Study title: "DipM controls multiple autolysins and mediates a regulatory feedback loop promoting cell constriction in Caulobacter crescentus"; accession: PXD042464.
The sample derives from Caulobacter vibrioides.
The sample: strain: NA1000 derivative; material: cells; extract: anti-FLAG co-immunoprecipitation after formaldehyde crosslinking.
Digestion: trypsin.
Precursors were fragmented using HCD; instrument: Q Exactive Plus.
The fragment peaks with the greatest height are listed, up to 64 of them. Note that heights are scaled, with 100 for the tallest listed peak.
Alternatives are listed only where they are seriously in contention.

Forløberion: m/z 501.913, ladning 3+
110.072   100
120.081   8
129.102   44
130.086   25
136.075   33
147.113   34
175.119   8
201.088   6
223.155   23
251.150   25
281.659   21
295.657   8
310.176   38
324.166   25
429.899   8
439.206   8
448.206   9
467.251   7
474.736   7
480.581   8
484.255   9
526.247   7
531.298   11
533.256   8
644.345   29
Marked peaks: 147.113: y_1, 310.176: y_2, 526.247: y_9 2+, 251.150: b_2, 295.657: b_5 2+, 324.166: b_6 2+, 448.206: b_8 2+, 533.256: b_10 2+, 129.102: y_1-H2O, 130.086: y_1-NH3, 439.206: b_8-H2O 2+, 223.155: a_2, 480.581: prec-CH4SO 3+, 201.088: internal-AE, 110.072: immonium H, 136.075: immonium Y
Top candidate: HLTTHGM(+15.99)TVAEYK - 99%
Modifications: oxidation on M7
Molecular formula: C65H102N18O21S
Calculated monoisotopic mass: 1502.7188 Da
Source protein: ROS/MUCR transcriptional regulator MucR1 (mucR1, A0A0H3C569)
Residues: 86-98
Protein's organism: Caulobacter vibrioides